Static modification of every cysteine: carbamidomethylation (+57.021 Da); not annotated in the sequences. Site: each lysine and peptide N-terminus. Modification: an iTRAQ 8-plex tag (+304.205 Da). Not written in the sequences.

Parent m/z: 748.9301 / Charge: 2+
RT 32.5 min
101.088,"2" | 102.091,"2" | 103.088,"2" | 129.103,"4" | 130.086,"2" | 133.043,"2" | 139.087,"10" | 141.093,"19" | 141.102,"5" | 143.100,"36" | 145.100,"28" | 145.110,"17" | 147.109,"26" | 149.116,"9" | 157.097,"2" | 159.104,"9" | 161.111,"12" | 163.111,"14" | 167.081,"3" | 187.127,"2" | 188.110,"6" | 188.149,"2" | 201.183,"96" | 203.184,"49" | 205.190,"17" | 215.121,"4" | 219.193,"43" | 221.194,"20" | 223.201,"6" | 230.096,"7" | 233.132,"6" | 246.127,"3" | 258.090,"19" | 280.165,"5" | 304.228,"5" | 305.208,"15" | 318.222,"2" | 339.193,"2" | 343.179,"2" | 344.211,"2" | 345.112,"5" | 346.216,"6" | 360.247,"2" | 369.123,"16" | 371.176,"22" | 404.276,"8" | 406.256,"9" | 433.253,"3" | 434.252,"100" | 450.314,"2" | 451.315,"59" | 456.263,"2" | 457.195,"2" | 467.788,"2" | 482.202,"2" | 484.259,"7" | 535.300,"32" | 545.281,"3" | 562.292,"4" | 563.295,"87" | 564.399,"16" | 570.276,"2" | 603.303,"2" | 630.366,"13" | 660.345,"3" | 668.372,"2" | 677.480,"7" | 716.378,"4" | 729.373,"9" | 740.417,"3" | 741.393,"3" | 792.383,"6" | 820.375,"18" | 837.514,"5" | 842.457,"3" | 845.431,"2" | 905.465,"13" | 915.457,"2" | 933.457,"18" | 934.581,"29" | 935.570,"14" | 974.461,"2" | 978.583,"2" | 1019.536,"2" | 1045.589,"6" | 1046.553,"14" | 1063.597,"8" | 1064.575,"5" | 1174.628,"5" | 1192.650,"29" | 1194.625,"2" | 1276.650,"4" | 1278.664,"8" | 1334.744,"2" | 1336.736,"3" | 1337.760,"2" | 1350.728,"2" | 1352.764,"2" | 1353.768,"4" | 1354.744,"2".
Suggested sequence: EEPCLLK (confidence 0.99)
Modified residues: only the fixed ones
Error: -4.9 ppm
Intensity explained: 39%
Bond coverage: 6 of 6
Residues whose order the peaks leave open: none
What each peak is:
451.315 y1+
564.399 y2+
677.480 y3+
837.514 y4+
467.788 y5++
1063.597 y6+
434.252 b1+
563.295 b2+
660.345 b3+
820.375 b4+
933.457 b5+
1046.553 b6+
1045.589 y6-H2O+
545.281 b2-H2O+
915.457 b5-H2O+
406.256 a1+
535.300 a2+
792.383 a4+
905.465 a5+
740.417 parent-NH3++
371.176 internal-PCL
484.259 internal-PCLL
133.043 immonium C(cam)
305.208 whole tag

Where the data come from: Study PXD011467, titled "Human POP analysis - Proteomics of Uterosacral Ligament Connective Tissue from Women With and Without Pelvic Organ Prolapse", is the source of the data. Sample source (organism): Homo sapiens. Sample conditions: material: uterosacral ligament connective tissue. Peptides were generated by digestion with trypsin. The measurements were made on Q Exactive.